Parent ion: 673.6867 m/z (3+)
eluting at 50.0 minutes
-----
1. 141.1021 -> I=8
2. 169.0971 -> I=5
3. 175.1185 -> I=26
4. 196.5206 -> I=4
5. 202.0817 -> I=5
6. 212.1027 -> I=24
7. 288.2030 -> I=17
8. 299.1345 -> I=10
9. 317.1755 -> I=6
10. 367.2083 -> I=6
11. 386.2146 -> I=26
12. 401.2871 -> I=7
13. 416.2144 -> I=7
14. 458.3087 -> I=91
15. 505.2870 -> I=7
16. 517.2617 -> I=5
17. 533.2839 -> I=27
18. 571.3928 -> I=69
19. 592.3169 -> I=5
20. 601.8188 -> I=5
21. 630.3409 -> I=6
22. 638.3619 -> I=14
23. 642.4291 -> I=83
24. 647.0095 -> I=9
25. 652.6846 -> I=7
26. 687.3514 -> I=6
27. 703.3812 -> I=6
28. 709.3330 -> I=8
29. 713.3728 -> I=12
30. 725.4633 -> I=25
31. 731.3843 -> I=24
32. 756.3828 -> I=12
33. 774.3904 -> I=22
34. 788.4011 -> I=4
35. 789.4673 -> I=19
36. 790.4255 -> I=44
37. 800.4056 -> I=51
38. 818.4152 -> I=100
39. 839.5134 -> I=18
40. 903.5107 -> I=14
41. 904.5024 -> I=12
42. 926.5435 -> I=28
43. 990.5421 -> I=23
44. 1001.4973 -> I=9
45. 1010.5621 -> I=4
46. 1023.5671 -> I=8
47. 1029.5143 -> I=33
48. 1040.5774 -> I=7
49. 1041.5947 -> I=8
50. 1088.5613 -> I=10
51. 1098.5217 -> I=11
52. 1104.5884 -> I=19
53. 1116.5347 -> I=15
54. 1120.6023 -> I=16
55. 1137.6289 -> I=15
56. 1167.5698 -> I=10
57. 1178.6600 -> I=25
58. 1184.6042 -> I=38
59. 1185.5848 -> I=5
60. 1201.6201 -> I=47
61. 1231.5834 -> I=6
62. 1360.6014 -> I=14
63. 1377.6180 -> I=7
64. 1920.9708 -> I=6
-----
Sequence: GATRFPTSPNSNM(+15.99)ALGLLR [confident]
Molecular formula: C86H143N27O27S | Mass error: +0.8 ppm | Intensity explained: 73% | Cleavages seen: 15 of 18 | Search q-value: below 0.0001 | Source protein: Polyketide synthase protein (SMACR_07685, A0A8S8ZY07) | Location: 1533-1551 | Measured neutral mass: 2018.038 Da | Residues the ladder does not order: G1-R4
Explained peaks: 175.12 [y1] | 202.08 [internal-NS] | 212.10 [b3-H2O] | 288.20 [y2] | 299.13 [internal-SPN] | 386.21 [b4] | 401.29 [y3] | 458.31 [y4] | 505.29 [a5] | 533.28 [b5] | 571.39 [y5] | 592.32 [y11-H2O^2] | 630.34 [b6] | 642.43 [y6] | 713.37 [b7-H2O] | 725.46 [y7-CH4SO] | 731.38 [b7] | 789.47 [y7] | 790.43 [a8] | 800.41 [b8-H2O] | 818.42 [b8] | 839.51 [y8-CH4SO] | 903.51 [y8] | 926.54 [y9-CH4SO] | 990.54 [y9] | 1029.51 [b10] | 1098.52 [b11-H2O] | 1104.59 [y10] | 1116.53 [b11] | 1184.60 [y11-NH3] | 1360.60 [b13-NH3] | 1377.62 [b13]

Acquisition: This one is from Sordaria macrospora. Experimental condition: strain: R19027 (wild type); genotype: wild type; genome: PRJNA391581; material: mycelium; time: 7 days; medium: BMM liquid medium; method: trypsin digestion, pH 8. Enzyme used for proteolysis: trypsin.